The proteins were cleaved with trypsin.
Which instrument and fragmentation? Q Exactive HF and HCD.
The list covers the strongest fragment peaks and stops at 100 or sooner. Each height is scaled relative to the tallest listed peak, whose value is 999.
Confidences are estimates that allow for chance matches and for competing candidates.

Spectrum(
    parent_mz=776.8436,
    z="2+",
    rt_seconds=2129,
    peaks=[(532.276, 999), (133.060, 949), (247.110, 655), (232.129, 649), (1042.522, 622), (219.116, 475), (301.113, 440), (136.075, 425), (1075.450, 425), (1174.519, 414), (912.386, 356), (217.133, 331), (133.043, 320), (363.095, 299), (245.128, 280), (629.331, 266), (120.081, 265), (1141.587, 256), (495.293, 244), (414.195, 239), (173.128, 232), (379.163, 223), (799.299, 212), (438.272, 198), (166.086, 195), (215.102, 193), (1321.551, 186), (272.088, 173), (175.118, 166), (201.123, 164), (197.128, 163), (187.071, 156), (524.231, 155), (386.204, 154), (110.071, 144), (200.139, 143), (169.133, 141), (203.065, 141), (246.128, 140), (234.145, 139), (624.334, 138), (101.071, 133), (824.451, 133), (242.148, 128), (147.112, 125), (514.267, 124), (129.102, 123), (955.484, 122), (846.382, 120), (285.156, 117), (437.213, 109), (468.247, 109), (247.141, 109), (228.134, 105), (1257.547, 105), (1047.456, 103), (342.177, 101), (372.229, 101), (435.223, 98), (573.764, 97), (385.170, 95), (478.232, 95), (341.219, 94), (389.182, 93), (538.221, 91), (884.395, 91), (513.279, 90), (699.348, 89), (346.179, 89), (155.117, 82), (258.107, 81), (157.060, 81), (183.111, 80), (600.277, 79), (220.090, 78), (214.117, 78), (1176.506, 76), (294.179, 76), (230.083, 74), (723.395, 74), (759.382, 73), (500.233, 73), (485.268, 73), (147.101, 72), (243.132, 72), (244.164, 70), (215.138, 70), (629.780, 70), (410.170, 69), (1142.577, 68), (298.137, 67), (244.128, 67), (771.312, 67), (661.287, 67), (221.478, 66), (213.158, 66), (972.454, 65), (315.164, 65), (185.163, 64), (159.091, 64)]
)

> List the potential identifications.
1. SDC[+57.0215]LGEHLYVM[+15.9949]VN, 0.99

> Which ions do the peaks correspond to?
110.071 (imm. H) | 133.043 (imm. C(cam)) | 133.060 (y1) | 136.075 (imm. Y) | 203.065 (b2) | 214.117 (y2-H2O) | 215.102 (y2-NH3) | 232.129 (y2) | 315.164 (y3-CH4SO) | 346.179 (int(VM[+15.9949]V)) | 363.095 (b3) | 379.163 (y3) | 410.170 (int(YVM[+15.9949])) | 437.213 (int(LGEH)) | 478.232 (y4) | 513.279 (int(HLYV)) | 771.312 (a7) | 799.299 (b7) | 884.395 (a8) | 912.386 (b8) | 1047.456 (a9) | 1075.450 (b9) | 1174.519 (b10) | 1257.547 (b11-CH4SO) | 1321.551 (b11)